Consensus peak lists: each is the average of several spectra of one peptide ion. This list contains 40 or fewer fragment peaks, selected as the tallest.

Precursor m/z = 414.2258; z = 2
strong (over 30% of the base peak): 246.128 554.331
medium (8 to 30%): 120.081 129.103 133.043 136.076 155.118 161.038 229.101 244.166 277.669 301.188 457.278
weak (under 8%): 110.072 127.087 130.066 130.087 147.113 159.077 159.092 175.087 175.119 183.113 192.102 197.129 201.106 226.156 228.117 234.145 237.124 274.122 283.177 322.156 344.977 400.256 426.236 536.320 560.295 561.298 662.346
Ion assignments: 147.113: y1 +K, 244.166: y2 +P, 301.188: y3 +G, 400.256: y4 +V, 457.278: y5 +G, 554.331: y6 +P, 277.669: y6++, 274.122: b2 +C(cam)L, 129.103: y1-H2O, 130.087: y1-NH3, 226.156: y2-H2O, 283.177: y3-H2O, 133.043: a1, 246.128: a2
Proposed peptide: C(cam)LPGVGPK, 99%
Chemical formula: C36H62N10O10S
Calculated mass: 826.4371 Da
Backbone bonds with an ion: 6 of 7
Taxon: Escherichia coli

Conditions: The sample under study is from Escherichia coli. The method of fragmentation was HCD.